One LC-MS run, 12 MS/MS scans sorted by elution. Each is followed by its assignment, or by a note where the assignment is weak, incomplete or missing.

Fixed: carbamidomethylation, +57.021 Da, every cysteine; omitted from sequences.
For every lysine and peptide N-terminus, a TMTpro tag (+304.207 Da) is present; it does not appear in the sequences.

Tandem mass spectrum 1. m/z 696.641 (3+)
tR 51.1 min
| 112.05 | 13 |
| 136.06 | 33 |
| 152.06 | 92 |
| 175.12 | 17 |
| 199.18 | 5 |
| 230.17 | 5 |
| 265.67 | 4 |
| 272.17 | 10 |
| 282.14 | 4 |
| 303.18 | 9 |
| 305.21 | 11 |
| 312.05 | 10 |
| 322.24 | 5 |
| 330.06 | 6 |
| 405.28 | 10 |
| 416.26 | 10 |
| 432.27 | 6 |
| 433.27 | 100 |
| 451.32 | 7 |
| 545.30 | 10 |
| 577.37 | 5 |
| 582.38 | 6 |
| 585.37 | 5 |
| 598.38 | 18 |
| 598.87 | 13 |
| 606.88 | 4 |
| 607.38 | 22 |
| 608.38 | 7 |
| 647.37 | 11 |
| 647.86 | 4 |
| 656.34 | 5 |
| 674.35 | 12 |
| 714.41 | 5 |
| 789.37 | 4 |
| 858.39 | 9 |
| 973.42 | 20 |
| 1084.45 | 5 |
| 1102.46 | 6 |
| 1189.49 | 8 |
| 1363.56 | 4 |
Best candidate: QPPSSSEDS[Phospho]DEELQR (98%)
Assigned peaks: 175.12: y1+; 282.14: internal PPS; 303.18: y2+; 305.21: intact tag; 405.28: a1+; 416.26: y3+; 433.27: b1+; 545.30: y4+; 656.34: y5-H2O+; 674.35: y5+; 714.41: b4+; 789.37: y6+; 858.39: y7-H3PO4+; 973.42: y8-H3PO4+; 1102.46: y9-H3PO4+; 1189.49: y10-H3PO4+; 1363.56: y12-H3PO4+

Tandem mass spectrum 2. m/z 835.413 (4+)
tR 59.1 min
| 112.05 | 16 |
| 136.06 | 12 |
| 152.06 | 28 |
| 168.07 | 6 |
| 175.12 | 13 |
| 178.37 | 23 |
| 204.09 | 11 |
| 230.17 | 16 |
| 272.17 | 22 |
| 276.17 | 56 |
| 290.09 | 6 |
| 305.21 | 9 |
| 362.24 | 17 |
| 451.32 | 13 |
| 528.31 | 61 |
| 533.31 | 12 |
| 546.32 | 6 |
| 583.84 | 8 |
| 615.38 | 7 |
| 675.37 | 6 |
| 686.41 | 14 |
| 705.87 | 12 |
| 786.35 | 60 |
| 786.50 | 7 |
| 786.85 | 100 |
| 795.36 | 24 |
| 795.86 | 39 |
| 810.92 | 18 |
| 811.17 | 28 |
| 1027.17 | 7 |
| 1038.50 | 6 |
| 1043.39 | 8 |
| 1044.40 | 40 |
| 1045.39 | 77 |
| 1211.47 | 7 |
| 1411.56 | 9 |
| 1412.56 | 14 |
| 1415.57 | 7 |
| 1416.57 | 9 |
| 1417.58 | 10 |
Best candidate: KQGEDNS[Phospho]HTQDTEDLEKDTR (80%); else KQGEDNSHT[Phospho]QDTEDLEKDTR (10%)
Assigned peaks for the first candidate: 175.12: y1+; 276.17: y2+; 305.21: intact tag; 533.31: y6++; 583.84: b5++; 675.37: b7-H3PO4++; 705.87: y9++; 810.92: parent-H3PO4++++; 811.17: parent-H3PO4++++ isotope

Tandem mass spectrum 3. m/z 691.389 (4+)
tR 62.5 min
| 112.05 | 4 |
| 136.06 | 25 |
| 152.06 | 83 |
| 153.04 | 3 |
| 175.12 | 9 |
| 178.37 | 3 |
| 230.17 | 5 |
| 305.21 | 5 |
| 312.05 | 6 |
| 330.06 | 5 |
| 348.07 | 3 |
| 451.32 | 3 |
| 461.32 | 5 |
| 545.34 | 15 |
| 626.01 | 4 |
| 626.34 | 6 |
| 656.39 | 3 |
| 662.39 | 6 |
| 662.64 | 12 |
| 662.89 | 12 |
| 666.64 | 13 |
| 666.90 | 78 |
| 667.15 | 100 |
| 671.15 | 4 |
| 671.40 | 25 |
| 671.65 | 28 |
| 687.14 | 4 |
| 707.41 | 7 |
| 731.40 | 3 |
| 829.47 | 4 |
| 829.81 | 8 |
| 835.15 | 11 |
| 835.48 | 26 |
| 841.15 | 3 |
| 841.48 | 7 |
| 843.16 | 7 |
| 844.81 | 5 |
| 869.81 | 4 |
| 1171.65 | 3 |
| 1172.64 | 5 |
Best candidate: RPS[Phospho]PKESKEADVATVR (65%); else RPSPKES[Phospho]KEADVATVR (20%)
Assigned peaks for the first candidate: 175.12: y1+; 305.21: intact tag; 461.32: b1+; 545.34: y5+; 666.90: parent-H3PO4++++; 667.15: parent-H3PO4++++ isotope; 687.14: parent-NH3++++; 731.40: y7+

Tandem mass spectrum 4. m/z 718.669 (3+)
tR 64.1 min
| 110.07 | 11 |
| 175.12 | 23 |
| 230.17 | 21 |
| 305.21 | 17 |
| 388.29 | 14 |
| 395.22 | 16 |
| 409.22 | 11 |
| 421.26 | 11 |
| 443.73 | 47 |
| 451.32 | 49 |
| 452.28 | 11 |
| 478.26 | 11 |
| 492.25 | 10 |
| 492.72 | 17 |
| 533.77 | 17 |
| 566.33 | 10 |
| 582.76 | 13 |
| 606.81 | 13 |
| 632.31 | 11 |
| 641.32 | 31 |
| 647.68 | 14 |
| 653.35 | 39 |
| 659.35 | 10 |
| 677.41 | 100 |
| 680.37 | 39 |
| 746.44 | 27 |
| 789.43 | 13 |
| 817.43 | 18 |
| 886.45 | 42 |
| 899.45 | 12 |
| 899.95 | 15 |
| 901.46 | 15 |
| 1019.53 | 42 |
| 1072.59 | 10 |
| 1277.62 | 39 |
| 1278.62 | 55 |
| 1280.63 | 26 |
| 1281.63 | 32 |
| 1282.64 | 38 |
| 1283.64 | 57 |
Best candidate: FNGGHS[Phospho]PTQS[Phospho]PEK (98%)
Assigned peaks: 110.07: imm. H; 305.21: intact tag; 409.22: b5++; 443.73: b6-H3PO4++; 451.32: y1+; 452.28: b1+; 492.25: b7-H3PO4++; 492.72: b6++; 566.33: b2+; 582.76: b8-H2O++; 606.81: b9-H3PO4++; 677.41: y3+; 680.37: b4+; 746.44: y4-H3PO4+; 789.43: a5+; 817.43: b5+; 886.45: b6-H3PO4+; 1072.59: y7-H3PO4+

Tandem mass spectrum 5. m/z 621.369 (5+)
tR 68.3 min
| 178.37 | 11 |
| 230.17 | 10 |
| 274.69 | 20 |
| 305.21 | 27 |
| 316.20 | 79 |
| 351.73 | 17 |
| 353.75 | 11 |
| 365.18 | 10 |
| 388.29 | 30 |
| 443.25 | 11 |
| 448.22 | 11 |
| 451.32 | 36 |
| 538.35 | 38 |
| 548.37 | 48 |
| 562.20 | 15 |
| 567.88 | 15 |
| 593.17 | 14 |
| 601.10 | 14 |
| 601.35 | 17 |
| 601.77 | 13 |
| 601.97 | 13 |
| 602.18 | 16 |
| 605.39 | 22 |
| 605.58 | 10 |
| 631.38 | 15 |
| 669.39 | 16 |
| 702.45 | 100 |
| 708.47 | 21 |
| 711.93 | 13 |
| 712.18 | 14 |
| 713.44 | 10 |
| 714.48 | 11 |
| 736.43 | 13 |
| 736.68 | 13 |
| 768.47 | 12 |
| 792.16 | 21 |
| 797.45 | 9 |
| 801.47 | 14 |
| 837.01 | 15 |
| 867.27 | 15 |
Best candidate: RTS[Phospho]PSKPSSAPALKPGPK (85%); else RT[Phospho]SPSKPSSAPALKPGPK (5%)
Assigned peaks for the first candidate: 274.69: y2++; 305.21: intact tag; 316.20: b3-H3PO4++; 351.73: y4++; 365.18: b3++; 448.22: b5-H2O++; 451.32: y1+; 548.37: y2+; 567.88: y5++; 601.77: parent-H3PO4^5; 601.97: parent-H3PO4^5 isotope; 602.18: parent-H3PO4^5 2nd isotope; 605.39: y3+; 631.38: b3-H3PO4+; 702.45: y4+; 708.47: y8++; 714.48: internal PALK; 792.16: y15+++

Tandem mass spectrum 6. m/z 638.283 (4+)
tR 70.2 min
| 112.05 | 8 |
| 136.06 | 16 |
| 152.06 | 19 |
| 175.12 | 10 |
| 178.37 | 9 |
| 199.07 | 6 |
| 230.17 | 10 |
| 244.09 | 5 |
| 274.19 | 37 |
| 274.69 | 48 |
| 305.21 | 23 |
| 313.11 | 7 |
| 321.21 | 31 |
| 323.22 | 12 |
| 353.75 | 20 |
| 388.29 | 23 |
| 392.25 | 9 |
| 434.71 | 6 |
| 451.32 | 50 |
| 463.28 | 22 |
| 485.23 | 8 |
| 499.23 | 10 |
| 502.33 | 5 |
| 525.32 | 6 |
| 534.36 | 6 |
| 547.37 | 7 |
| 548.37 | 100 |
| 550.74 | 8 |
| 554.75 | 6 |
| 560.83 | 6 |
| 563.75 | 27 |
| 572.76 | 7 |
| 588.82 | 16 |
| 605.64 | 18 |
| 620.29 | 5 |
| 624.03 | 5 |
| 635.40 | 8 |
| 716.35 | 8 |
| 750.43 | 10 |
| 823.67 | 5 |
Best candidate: SAS[Phospho]S[Phospho]DTSEELNSQDSPK (20%); else SASS[Phospho]DTS[Phospho]EELNSQDSPK (15%); else SAS[Phospho]SDTS[Phospho]EELNSQDSPK (10%); else SASSDT[Phospho]S[Phospho]EELNSQDSPK (10%)
Assigned peaks for the first candidate: 274.69: y2++; 305.21: intact tag; 392.25: b1+; 451.32: y1+; 463.28: b2+; 548.37: y2+; 635.40: y3+; 750.43: y4+

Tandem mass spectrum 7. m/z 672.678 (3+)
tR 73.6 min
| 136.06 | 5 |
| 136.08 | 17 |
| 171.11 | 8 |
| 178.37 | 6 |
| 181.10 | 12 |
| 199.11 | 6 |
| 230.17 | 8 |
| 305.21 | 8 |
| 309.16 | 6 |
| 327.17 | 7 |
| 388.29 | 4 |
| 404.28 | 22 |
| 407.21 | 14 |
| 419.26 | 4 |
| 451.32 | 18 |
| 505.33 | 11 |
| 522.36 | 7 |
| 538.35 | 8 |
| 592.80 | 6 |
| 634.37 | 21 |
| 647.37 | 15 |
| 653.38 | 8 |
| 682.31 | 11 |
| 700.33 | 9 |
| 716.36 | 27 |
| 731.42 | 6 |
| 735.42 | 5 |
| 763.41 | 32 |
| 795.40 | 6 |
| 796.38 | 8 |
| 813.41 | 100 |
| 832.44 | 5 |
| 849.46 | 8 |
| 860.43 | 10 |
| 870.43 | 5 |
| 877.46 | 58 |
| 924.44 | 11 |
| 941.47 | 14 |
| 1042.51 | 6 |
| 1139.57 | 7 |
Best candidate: VTEENPTQPPSREDL (99%)
Assigned peaks: 171.11: internal PT-CO; 181.10: internal PT-H2O; 199.11: internal PT; 305.21: intact tag; 309.16: internal PTQ-H2O; 327.17: internal PTQ; 404.28: b1+; 407.21: y7++; 505.33: b2+; 634.37: b3+; 682.31: internal PPSRED; 716.36: y6+; 735.42: a4+; 763.41: b4+; 795.40: y7-H2O+; 796.38: y7-NH3+; 813.41: y7+; 849.46: a5+; 860.43: b5-NH3+; 877.46: b5+; 924.44: y8-NH3+; 941.47: y8+; 1042.51: y9+; 1139.57: y10+

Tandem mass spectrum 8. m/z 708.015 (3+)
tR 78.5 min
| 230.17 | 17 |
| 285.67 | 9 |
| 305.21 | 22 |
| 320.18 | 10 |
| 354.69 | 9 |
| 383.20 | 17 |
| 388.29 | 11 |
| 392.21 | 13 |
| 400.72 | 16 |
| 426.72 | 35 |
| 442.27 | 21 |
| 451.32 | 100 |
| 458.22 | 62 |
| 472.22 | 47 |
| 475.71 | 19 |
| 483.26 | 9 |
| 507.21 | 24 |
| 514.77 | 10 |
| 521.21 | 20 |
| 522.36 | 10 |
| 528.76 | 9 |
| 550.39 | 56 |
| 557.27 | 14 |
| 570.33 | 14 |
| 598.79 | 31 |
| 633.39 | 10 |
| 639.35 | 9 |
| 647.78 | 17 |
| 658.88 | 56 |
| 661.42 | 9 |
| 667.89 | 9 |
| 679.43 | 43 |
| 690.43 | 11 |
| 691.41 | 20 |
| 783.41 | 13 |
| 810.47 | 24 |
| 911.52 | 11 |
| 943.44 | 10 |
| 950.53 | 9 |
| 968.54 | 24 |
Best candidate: HGAS[Phospho]SGCLGTMEVK (85%); else HGASS[Phospho]GCLGTMEVK (15%)
Assigned peaks for the first candidate: 285.67: b3++; 305.21: intact tag; 320.18: b4-H3PO4++; 392.21: b6-H3PO4++; 442.27: b1+; 451.32: y1+; 472.22: b7-H3PO4++; 521.21: b7++; 528.76: b8-H3PO4++; 550.39: y2+; 557.27: b9-H3PO4++; 570.33: b3+; 639.35: b4-H3PO4+; 647.78: b10-H2O++; 661.42: y3-H2O+; 679.43: y3+; 783.41: b6-H3PO4+; 810.47: y4+; 911.52: y5+; 943.44: b7-H3PO4+; 950.53: y6-H2O+; 968.54: y6+

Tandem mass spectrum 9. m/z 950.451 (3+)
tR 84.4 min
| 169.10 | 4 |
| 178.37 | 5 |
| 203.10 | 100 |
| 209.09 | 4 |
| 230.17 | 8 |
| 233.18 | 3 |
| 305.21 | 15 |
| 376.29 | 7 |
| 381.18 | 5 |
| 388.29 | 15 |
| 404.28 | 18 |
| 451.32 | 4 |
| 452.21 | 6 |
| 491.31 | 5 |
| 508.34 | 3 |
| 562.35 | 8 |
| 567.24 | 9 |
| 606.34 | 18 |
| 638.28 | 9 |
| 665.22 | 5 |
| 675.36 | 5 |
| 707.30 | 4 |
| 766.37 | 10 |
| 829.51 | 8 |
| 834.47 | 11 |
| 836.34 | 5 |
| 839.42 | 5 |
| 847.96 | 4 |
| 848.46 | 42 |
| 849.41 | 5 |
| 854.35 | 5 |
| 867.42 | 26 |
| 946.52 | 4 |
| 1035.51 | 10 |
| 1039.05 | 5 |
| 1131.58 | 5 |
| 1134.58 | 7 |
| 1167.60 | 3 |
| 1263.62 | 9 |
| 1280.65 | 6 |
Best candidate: VSDCTPAVEKPVS[Phospho]DADASEPS (70%); else VSDCTPAVEKPVSDADAS[Phospho]EPS (25%)
Assigned peaks for the first candidate: 169.10: internal PA; 203.10: y2+; 305.21: intact tag; 376.29: a1+; 404.28: b1+; 491.31: b2+; 562.35: internal EK; 606.34: b3+; 665.22: internal PVS[Phospho]DAD; 766.37: b4+; 829.51: internal PAVEK; 839.42: a5+; 848.46: b10++; 849.41: b5-H2O+; 867.42: b5+; 946.52: b12++; 1035.51: b7+; 1131.58: b16-H3PO4++; 1134.58: b8+; 1263.62: b9+

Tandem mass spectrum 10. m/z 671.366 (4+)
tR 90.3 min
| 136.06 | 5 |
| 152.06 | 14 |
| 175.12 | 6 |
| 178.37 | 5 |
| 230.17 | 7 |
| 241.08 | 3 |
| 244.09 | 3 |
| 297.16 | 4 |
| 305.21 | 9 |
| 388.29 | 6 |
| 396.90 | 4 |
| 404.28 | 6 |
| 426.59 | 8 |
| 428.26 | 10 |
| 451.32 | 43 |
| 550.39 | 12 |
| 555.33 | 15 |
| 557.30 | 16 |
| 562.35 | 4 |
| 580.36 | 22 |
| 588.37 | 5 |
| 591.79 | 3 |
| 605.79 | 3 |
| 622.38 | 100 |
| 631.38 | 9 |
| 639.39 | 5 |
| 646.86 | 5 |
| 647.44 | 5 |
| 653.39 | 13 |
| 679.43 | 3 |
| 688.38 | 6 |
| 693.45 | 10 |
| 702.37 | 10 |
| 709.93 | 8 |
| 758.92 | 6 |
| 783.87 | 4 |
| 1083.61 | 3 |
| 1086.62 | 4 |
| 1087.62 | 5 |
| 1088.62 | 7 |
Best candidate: SDTKS[Phospho]PVLQDTEIEK (75%); else S[Phospho]DTKSPVLQDTEIEK (10%)
Assigned peaks for the first candidate: 305.21: intact tag; 451.32: y1+; 555.33: b5-H3PO4++; 562.35: y2-H2O+; 580.36: y2+; 653.39: b7-H3PO4++; 693.45: y3+; 702.37: b7++; 709.93: b8-H3PO4++; 758.92: b8++

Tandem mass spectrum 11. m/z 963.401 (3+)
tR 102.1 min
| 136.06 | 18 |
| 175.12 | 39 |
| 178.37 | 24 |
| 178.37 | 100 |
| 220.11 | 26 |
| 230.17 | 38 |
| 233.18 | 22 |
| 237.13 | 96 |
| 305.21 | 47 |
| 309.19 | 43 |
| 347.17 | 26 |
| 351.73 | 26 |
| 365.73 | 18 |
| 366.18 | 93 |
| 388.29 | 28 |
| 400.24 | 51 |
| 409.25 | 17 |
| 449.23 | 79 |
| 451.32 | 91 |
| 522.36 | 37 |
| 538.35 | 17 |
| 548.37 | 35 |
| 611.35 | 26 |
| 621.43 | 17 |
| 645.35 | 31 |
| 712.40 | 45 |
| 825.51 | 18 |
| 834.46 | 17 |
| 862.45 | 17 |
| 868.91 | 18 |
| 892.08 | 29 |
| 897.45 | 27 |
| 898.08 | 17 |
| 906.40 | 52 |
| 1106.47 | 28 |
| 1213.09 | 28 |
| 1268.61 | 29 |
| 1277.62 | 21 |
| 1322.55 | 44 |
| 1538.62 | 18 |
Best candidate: RSS[Phospho]LS[Phospho]PEETDSEAEGMLEEGDR (55%); else RS[Phospho]SLS[Phospho]PEETDSEAEGMLEEGDR (35%)
Assigned peaks for the first candidate: 175.12: y1+; 305.21: intact tag; 309.19: b3-H3PO4++; 347.17: y3+; 365.73: b4-H3PO4++; 449.23: b5-H3PO4++; 897.45: b5-H3PO4+; 906.40: y8+; 1106.47: y10+; 1322.55: y12+; 1538.62: y14+

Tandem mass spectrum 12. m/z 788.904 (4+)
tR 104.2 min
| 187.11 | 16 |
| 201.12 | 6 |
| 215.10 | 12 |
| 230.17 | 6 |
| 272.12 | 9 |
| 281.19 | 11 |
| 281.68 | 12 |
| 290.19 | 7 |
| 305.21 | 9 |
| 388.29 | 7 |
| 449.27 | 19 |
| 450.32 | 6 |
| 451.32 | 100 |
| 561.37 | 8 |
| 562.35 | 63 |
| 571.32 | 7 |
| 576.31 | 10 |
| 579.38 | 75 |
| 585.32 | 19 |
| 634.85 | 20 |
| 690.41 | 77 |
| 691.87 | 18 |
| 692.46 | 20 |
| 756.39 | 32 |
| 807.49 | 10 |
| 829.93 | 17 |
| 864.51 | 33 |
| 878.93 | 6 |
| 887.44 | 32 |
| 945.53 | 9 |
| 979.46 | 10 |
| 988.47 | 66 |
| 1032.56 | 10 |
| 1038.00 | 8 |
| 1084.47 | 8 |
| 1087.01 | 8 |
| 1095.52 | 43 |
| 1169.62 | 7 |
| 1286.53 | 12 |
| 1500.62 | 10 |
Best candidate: GSLQPGTSHVNEFDSDVDVGDLQK (99%)
Assigned peaks: 187.11: internal DV-CO; 201.12: internal SL; 215.10: internal DV; 272.12: internal DVG; 281.68: y2-NH3++; 290.19: y2++; 305.21: intact tag; 449.27: b2+; 451.32: y1+; 561.37: y2-H2O+; 562.35: b3+; 576.31: b9-H2O++; 579.38: y2+; 585.32: b9++; 634.85: b10++; 690.41: b4+; 691.87: b11++; 692.46: y3+; 756.39: b12++; 807.49: y4+; 829.93: b13++; 864.51: y5+; 878.93: b14-NH3++; 887.44: b14++; 945.53: b7+; 979.46: b16-H2O++; 988.47: b16++; 1032.56: b8+; 1038.00: b17++; 1087.01: b18-NH3++; 1095.52: b18++; 1169.62: b9+

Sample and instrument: The sample was taken from Mus musculus. The sample: material: pancreas tissue; extract: phosphopeptide enrichment (Fe-NTA). The peptides result from digestion with trypsin. Fragmentation: HCD; instrument: Orbitrap Fusion Lumos.